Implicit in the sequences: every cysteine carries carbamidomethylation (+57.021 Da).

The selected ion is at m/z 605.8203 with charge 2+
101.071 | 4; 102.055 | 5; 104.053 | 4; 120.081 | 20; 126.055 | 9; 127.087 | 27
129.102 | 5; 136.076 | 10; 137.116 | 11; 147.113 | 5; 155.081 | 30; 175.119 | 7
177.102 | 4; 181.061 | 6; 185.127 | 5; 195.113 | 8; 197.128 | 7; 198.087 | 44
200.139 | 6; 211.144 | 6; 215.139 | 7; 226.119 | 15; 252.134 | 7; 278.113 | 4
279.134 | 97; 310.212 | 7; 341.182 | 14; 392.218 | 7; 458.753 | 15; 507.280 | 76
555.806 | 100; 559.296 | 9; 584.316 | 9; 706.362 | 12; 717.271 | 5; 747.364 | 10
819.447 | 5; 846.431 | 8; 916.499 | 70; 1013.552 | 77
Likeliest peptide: [+43.0058]-GPPPLFQQQR - high, 99%
Mods: carbamylation on the N-terminus
Molecular formula: C54H83N17O15
Error: +0.5 ppm
Explained intensity: 58%
Bond coverage: 7 of 9
From protein: 5'-3' exoribonuclease 2 (XRN2, Q9H0D6)
Location: 871-880
Taxon: Homo sapiens
Measured neutral mass: 1209.626 Da
Order not shown by the fragments: none
Explained peaks:
101.071 → Imm-Q
120.081 → Imm-F
175.119 → y(1)
195.113 → int(PP)
198.087 → b(2)
211.144 → int(PL)
458.753 → y(7)(2+)
507.280 → y(8)(2+)
555.806 → y(9)(2+)
559.296 → y(4)
706.362 → y(5)
819.447 → y(6)
916.499 → y(7)
1013.552 → y(8)

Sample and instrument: Sample source (organism): Homo sapiens. Experimental condition: material: cells; strain: 143B.TK- and its rho0 derivative (mixed); method: SILAC labelling, Q Exactive; silac mix: rho0 cells versus parental 143B.TK- cells. Proteolysis: trypsin. Fragmentation method: HCD.